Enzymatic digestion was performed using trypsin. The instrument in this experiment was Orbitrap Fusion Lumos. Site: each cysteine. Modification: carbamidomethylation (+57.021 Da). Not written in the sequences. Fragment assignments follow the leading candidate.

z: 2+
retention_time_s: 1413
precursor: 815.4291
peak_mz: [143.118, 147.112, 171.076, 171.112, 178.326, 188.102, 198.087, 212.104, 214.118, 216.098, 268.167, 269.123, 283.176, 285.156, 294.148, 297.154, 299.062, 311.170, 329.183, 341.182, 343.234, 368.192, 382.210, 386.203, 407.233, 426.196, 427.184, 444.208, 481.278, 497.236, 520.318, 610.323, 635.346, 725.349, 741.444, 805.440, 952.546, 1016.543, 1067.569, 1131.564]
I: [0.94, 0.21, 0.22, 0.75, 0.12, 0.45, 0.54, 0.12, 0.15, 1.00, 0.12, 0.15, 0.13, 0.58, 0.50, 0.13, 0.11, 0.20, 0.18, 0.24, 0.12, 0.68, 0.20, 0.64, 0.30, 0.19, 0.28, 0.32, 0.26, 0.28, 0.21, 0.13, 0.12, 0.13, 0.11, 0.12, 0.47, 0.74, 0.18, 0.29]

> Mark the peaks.
143.118 a2 | 147.112 y1 | 171.112 b2 | 188.102 int NT-CO | 198.087 int NT-H2O | 212.104 int PN | 214.118 int VN | 216.098 int NT | 269.123 int PNG | 285.156 b3 | 294.148 y2 | 311.170 int NTL-H2O | 329.183 int NTL | 343.234 y3-CH4SO | 368.192 b4-H2O | 382.210 int PNGI | 386.203 b4 | 407.233 y3 | 444.208 int NTLD | 481.278 b5-H2O | 497.236 int PNGID | 520.318 y4 | 610.323 int PNGIDL | 635.346 y5 | 741.444 y7-CH4SO | 805.440 y7 | 952.546 y9-CH4SO | 1016.543 y9 | 1067.569 y10-CH4SO | 1131.564 y10

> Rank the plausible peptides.
AVNTLDPNGIDLLM(ox)K (99%)

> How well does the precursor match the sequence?
Error in ppm: -0.4 (calculated m/z 815.4295).

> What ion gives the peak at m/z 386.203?
The m/z 386.203 peak is b4, meaning the first 4 residues (AVNT), charge 1+.

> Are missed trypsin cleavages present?
None were missed.

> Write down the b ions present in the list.
b2, b3 and b4.